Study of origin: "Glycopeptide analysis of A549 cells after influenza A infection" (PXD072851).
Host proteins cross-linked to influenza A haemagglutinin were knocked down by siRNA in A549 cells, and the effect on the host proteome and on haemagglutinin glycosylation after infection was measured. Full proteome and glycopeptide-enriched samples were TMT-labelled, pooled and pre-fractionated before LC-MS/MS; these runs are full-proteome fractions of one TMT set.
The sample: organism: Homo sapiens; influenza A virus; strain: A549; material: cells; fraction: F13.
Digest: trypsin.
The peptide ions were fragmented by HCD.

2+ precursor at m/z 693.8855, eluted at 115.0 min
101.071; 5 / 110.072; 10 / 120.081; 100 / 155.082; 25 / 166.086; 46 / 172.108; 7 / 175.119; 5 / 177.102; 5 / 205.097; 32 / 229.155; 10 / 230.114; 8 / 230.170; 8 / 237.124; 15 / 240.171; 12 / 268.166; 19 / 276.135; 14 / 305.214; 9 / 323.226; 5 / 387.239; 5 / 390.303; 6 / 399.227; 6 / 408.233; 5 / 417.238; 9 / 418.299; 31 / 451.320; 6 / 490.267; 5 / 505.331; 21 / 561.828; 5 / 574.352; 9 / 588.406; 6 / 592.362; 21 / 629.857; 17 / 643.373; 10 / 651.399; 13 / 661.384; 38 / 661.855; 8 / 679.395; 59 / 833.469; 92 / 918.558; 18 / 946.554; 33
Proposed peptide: [TMTpro]-LSSSPGLFGAF, 99%
Precursor error: +3.5 ppm; Backbone bonds with an ion: 8 of 10; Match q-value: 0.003; Source protein: Regulation of nuclear pre-mRNA domain-containing protein 2 (RPRD2, Q5VT52); Precursor neutral mass: 1385.756 Da
Fragment assignments:
imm. F	120.08
b6	833.47
b4	679.40
y1	166.09
b4-H2O	661.38
b7	946.55
int FG	205.10
b1	418.30
int PG	155.08
b2	505.33
b3	592.36
int PGL	268.17
a7	918.56
y2	237.12
y3-H2O	276.14
a4	651.40
intact tag	305.21
b3-H2O	574.35
a1	390.30
int FG-CO	177.10